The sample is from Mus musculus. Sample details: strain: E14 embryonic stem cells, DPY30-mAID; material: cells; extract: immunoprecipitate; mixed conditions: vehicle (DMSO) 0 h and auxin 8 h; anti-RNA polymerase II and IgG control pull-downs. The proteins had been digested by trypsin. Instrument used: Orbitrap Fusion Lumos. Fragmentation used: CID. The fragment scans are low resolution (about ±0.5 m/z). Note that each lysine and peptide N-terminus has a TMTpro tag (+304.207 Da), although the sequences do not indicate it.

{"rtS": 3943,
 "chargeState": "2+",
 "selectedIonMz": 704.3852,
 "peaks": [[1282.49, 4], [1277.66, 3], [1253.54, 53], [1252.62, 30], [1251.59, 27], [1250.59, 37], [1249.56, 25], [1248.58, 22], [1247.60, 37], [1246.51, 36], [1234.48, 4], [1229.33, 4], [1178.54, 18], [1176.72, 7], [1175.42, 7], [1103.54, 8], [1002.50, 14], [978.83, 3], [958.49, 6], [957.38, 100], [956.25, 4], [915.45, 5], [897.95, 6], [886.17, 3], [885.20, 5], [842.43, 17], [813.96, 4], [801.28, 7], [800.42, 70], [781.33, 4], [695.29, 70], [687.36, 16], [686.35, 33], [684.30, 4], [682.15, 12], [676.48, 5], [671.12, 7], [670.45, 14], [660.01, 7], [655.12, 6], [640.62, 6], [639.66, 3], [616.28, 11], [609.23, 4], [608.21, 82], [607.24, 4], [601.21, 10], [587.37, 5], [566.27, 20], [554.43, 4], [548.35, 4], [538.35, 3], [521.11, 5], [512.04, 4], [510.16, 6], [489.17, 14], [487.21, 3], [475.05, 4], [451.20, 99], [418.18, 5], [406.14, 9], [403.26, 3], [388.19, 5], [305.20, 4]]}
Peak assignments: 451.20 -> y1 +K, 566.27 -> y2 +D, 800.42 -> y4 +SF, 915.45 -> y5 +D, 1002.50 -> y6 +S, 406.14 -> b1 +T, 608.21 -> b3 +SD, 842.43 -> b5 +SF, 957.38 -> b6 +D, 548.35 -> y2-H2O, 609.23 -> b3+i, 801.28 -> y4+i, 958.49 -> b6+i
Peptide candidates:
* TSDSFDK [very strong]
PTMs: only the fixed ones | Calculated mass: 1406.7539 Da | Matched intensity: 41% | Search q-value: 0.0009 | Taxon: Mus musculus | Order not shown by the fragments: S4-F5